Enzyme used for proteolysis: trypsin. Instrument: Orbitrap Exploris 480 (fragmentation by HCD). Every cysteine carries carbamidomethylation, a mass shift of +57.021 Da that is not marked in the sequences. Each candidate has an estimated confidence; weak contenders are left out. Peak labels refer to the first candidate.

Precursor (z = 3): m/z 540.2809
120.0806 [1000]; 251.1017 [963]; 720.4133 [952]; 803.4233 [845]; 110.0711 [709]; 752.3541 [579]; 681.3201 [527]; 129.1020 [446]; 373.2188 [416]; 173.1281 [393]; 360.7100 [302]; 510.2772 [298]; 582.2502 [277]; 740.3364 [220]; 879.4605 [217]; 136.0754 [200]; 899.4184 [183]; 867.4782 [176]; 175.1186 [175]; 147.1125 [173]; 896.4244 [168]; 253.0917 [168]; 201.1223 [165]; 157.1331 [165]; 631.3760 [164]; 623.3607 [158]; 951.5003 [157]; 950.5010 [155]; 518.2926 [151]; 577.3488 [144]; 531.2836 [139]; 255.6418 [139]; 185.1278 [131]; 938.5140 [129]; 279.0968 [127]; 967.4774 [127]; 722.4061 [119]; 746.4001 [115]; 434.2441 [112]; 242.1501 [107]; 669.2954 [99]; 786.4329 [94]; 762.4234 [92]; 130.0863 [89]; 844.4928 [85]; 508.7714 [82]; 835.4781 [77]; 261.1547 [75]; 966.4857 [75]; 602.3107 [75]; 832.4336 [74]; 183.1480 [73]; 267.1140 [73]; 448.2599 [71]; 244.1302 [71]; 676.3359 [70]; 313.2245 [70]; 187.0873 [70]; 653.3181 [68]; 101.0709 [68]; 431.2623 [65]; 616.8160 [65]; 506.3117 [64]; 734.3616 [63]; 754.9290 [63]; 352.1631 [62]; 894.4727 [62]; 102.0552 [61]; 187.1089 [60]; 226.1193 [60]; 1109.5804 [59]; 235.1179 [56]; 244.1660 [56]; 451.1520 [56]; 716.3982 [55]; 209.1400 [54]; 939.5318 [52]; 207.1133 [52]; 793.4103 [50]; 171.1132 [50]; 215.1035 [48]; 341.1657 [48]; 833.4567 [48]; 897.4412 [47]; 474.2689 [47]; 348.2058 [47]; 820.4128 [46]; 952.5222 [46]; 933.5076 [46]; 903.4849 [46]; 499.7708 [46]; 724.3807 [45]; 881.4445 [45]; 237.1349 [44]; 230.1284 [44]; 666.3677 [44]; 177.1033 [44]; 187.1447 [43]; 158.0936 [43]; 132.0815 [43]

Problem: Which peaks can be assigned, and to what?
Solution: 102.0552 is immonium E, 110.0711 is immonium H, 120.0806 is immonium F, 158.0936 is y_1-NH3, 171.1132 is internal VA, 173.1281 is internal VT-CO, 175.1186 is y_1, 187.1089 is internal DV-CO, 201.1223 is internal VT, 215.1035 is internal DV, 235.1179 is internal HP, 253.0917 is b_2, 255.6418 is y_4++, 341.1657 is b_6++, 352.1631 is b_3, 360.7100 is y_6++, 373.2188 is y_3, 434.2441 is y_7++, 510.2772 is y_4, 582.2502 is b_5, 623.3607 is y_5, 681.3201 is b_6, 720.4133 is y_6, 752.3541 is b_7, 867.4782 is y_7, 899.4184 is b_8, 938.5140 is y_8

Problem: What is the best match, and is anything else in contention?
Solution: HDVTEVAFPLHPTR
Estimated confidence: 99%
Further peaks fit a co-eluting peptide: DYGDLSGLNK, 2+, precursor 541.26. Ions: 147.1125 is y_1, 261.1547 is y_2, 279.0968 is b_2, 431.2623 is y_4, 518.2926 is y_5, 631.3760 is y_6, 746.4001 is y_7, 803.4233 is y_8, 966.4857 is y_9